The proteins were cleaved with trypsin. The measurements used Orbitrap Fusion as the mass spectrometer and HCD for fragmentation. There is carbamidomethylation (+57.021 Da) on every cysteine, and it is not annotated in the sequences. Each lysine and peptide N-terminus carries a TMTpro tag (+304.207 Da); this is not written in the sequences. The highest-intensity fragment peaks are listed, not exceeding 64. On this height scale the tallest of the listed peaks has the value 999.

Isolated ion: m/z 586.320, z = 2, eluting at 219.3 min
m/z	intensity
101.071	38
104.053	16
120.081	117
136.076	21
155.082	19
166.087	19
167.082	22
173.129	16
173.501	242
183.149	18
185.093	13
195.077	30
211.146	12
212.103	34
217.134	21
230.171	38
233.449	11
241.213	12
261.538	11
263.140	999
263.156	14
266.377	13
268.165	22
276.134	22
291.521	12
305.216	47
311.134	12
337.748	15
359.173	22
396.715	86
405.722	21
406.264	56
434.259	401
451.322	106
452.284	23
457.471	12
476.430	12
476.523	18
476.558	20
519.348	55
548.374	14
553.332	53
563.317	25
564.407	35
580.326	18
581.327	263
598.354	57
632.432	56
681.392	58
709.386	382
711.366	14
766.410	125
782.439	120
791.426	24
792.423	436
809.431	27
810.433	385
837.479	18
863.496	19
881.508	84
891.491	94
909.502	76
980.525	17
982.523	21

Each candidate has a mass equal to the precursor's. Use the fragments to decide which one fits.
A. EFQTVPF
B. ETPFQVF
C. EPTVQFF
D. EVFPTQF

A, i.e. EFQTVPF.

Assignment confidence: 0.98
Fragment assignments: imm Q 101.071, imm F 120.081, y1 166.087, y2 263.140, int. FQ 276.134, cleaved tag 305.216, a1 406.264, b1 434.259, a2 553.332, b2-H2O 563.317, b2 581.327, a3 681.392, b3 709.386, a4 782.439, b4-H2O 792.423, b4 810.433, a5 881.508, b5-H2O 891.491, b5 909.502